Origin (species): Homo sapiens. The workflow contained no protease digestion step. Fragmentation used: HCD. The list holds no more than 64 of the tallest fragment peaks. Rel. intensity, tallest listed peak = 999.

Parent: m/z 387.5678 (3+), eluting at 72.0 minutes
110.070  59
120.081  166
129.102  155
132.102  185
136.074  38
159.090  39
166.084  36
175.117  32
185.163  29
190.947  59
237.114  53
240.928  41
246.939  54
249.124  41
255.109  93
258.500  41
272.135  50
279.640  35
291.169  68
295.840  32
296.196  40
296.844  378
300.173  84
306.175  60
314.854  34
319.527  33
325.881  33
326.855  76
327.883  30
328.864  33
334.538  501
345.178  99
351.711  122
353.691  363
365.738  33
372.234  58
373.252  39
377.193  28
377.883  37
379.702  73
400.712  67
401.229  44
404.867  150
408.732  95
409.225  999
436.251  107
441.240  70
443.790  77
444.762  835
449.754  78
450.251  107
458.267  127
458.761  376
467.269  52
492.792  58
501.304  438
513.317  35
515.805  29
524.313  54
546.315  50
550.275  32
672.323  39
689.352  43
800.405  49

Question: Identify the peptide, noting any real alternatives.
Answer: DRFNRKVIL [secure]

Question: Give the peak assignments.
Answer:
b(6)^2+ 409.225
b(7)^2+ 458.761
y(1) 132.102
F immonium 120.081
b(7)-NH3^2+ 450.251
b(5)^2+ 345.178
b(2)-NH3 255.109
b(7)-H2O^2+ 449.754
b(6)-NH3^2+ 400.712
internal FNRK 546.315
b(2) 272.135
b(5) 689.352
b(5)-NH3 672.323